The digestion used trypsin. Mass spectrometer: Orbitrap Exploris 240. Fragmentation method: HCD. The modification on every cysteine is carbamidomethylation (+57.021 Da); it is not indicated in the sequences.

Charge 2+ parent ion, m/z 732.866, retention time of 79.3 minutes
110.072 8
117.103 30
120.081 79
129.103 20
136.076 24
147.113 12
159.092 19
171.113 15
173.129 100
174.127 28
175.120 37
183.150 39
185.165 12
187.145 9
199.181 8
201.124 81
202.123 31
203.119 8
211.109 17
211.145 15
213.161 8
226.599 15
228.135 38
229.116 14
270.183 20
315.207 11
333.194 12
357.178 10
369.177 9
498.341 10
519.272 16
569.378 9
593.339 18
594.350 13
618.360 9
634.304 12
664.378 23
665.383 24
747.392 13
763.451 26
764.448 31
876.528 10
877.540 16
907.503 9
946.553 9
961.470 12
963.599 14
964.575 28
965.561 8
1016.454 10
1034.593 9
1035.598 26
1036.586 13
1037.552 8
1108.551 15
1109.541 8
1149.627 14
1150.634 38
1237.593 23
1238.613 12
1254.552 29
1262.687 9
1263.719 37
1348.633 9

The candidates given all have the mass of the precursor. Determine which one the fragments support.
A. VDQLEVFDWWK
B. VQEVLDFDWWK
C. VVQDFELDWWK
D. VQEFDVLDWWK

The answer is D. Matched fragment ions of the b and y series: 4 for A, 8 for B, 5 for C and 10 for D.

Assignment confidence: 99%
Peaks accounted for:
120.08 Imm-F
129.10 y1-H2O
147.11 y1
159.09 Imm-W
211.11 b2-NH3
228.14 b2
333.19 y2
357.18 b3
519.27 y3
634.30 y4
747.39 y5
961.47 y7
1108.55 y8
1237.59 y9
1348.63 y10-NH3